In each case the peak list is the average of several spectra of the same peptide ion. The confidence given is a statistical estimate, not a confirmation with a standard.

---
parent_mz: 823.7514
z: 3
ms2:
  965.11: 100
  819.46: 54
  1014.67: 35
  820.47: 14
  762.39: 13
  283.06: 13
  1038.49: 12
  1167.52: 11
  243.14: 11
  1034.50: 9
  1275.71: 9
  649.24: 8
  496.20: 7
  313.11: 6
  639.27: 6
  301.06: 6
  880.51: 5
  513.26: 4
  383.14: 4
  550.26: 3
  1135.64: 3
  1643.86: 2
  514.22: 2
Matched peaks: 639.27 is y5, 880.51 is y7 +IK, 1038.49 is y9 +SA, 1167.52 is y10 +E, 1643.86 is y14, 965.11 is y17(2+) +PTS, 1014.67 is y18(2+) +V, 301.06 is a4, 513.26 is a6
Leading candidate: EAGAIVPTSYEALESAIKETFDK
Probability: 90%
Monoisotopic mass: 2468.2323 Da
Intensity explained: 54%

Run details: Sample source (organism): Zea mays. The experiment used HCD for fragmentation. MS2 resolution: low (0.5 m/z tolerance).